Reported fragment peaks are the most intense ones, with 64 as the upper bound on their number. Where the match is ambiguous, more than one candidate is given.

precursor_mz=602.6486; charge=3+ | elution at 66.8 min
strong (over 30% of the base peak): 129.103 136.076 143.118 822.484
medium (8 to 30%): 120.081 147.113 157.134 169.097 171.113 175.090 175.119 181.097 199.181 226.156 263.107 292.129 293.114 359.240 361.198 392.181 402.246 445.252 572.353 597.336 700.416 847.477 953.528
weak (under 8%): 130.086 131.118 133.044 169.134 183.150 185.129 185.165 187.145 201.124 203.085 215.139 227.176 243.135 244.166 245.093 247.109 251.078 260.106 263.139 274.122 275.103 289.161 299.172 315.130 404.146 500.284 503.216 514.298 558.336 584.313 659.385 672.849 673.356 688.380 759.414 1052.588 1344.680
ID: AVYQYEVMPKPPVER, probability 99%
Modifications: none; Chemical formula: C83H128N20O23S; Precursor mass error: +3.2 ppm; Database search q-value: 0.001; Stretches of unproven order: A1-V2, Y3-Q4, Y5-E6, P9-K10, P12-E14
Peak identities: 175.119 = y1, 500.284 = y4, 597.336 = y5, 299.172 = y5++, 822.484 = y7, 953.528 = y8, 1052.588 = y9, 1344.680 = y11, 672.849 = y11++, 171.113 = b2, 143.118 = a2, 392.181 = int(YEV), 136.076 = Imm-Y, 673.356 = y11++ M+1

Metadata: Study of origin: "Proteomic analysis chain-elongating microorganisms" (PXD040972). Cell pellets lysed by bead beating in TEAB/NaDOC/B-PER, TCA precipitation, reduction, alkylation, trypsin digestion, HLB SPE; nanoLC C18 (EASY-nLC 1200) with Q Exactive Plus Orbitrap, DDA top 10, label-free quantification. Sample details: organism: Clostridium kluyveri-dominated enrichment culture; material: cell pellet; medium: mineral medium. The sample was digested using trypsin. Note that fragmentation was by HCD.